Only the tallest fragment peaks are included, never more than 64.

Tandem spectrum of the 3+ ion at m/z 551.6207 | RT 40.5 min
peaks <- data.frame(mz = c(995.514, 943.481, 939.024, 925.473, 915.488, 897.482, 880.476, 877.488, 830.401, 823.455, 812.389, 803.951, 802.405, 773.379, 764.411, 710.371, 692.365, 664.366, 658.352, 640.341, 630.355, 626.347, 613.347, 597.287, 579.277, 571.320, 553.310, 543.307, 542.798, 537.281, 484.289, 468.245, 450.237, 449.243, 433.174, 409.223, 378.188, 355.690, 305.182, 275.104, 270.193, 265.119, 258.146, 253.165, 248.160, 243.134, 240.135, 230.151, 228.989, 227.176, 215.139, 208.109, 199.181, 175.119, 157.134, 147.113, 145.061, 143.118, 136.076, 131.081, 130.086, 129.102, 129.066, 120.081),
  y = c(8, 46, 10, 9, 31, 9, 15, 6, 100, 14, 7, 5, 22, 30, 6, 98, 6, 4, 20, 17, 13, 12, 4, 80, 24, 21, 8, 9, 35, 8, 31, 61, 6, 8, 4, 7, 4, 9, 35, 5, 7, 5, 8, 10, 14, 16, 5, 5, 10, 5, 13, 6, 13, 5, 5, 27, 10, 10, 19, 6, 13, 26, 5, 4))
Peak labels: 129.102: y1-H2O | 130.086: y1-NH3 | 136.076: immonium Y | 147.113: y1 | 199.181: internal-LI-CO | 215.139: internal-IE-CO | 227.176: internal-LI | 230.151: y2-H2O | 243.134: internal-IE | 248.160: y2 | 253.165: b2-NH3 | 270.193: b2 | 305.182: y3 | 355.690: y6++ | 378.188: b7-H2O++ | 450.237: y4-H2O | 468.245: y4 | 484.289: b4 | 553.310: b5-H2O | 571.320: b5 | 579.277: y5-H2O | 597.287: y5 | 630.355: a6 | 640.341: b6-H2O | 658.352: b6 | 692.365: y6-H2O | 710.371: y6 | 773.379: b7 | 802.405: a8 | 812.389: b8-H2O | 823.455: y7 | 830.401: b8 | 880.476: y8 | 915.488: a9 | 925.473: b9-H2O | 943.481: b9
Interpretation: LRVDSSN[+0.9840]GLIEYGTK
Est. probability: 0.99
Modifications: deamidation on N7 | Molecular formula: C71H117N19O26 | Theoretical neutral mass: 1651.8417 Da | Explained intensity: 80% | Bonds covered: 12 of 14 | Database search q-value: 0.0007 | Order not shown by the fragments: L1-R2, V3-D4

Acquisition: The sample: organism: Metallosphaera javensis; material: whole cells; treatment: none (host monoculture). The peptides result from digestion with trypsin. Precursors were fragmented using HCD; instrument: Orbitrap Exploris 480.